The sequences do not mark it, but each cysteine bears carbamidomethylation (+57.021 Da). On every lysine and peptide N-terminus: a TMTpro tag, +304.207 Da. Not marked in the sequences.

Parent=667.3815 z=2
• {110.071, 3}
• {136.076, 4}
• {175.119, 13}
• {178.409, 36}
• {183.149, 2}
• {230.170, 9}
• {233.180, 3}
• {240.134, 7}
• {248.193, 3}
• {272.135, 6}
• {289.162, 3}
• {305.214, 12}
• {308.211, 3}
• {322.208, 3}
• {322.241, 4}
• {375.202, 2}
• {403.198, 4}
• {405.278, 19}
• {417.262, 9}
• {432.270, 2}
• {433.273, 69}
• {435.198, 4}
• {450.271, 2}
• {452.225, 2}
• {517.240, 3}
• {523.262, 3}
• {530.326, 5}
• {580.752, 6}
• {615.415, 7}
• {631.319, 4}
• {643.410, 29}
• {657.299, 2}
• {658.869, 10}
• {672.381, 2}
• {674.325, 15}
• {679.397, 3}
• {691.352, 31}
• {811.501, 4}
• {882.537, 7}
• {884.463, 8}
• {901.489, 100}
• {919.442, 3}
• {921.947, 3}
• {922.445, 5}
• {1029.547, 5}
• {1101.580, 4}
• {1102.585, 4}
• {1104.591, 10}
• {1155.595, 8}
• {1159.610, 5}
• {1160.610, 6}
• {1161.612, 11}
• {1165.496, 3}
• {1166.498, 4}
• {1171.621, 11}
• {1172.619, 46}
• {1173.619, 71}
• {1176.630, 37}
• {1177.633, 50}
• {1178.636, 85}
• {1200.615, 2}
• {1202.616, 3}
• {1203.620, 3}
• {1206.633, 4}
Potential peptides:
1. QPIPAAYNR, near certain
Chemical formula: C54[13C]7H97N15[15N]2O16 | Monoisotopic mass: 1332.7475 Da | Error: +0.7 ppm | Explained intensity: 43% | Cleavages seen: 7 of 8 | Measured neutral mass: 1332.748 Da | Residues whose order the peaks leave open: P4-A5
What each peak is:
136.076  immonium Y
175.119  y1
240.134  int(PAA)
272.135  y2-NH3
289.162  y2
305.214  tag ion
403.198  int(PAAY)
405.278  a1
433.273  b1
435.198  y3-NH3
450.271  int(PIPAA)
452.225  y3
517.240  int(PAAYN)
523.262  y4
530.326  b2
615.415  a3
643.410  b3
658.869  precursor-NH3++
674.325  y6-NH3
691.352  y6
811.501  b5
882.537  b6
884.463  y8-NH3
901.489  y8

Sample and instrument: The specimen is from Homo sapiens. Conditions of this sample: strain: HCT116; material: cell lysate; extract: soluble fraction after 48-58 °C heat gradient; multiplexed treatments: water control, O-acetyl-ADP-ribose, ADP-ribose, nicotinamide, NAD, AMP (1 mM each). Cleavage enzyme: trypsin. Spectra from Orbitrap Fusion Lumos, fragmentation method HCD.